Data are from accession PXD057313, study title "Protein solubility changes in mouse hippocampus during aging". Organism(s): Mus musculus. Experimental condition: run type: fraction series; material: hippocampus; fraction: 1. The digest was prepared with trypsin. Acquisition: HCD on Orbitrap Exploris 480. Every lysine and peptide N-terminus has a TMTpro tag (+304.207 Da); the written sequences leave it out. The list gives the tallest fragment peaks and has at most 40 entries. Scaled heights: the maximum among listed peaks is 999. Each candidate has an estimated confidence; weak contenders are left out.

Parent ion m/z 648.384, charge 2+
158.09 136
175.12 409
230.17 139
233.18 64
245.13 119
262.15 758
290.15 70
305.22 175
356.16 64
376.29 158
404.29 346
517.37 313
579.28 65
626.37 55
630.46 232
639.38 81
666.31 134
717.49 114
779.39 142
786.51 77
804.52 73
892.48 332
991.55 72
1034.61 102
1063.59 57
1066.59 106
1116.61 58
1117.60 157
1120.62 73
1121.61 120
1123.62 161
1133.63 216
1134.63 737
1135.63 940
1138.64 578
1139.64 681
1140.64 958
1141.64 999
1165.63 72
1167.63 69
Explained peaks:
158.09 y1-NH3
175.12 y1
245.13 y2-NH3
262.15 y2
305.22 whole tag
376.29 a1
404.29 b1
517.37 b2
579.28 y5
630.46 b3
639.38 parent-H2O 2+
666.31 y6
717.49 b4
779.39 y7
786.51 b5-H2O
804.52 b5
892.48 y8
1034.61 b7
Peptide candidates:
  VLLSSTESR | almost certain, 99%
Calculated mass: 1294.7417 Da
Share of listed intensity explained: 37%
Bond coverage: 7 of 8
From protein: Protein phosphatase 1 regulatory subunit 21 (Ppp1r21, Q3TDD9)
Taxon: Mus musculus
Measured neutral mass: 1294.753 Da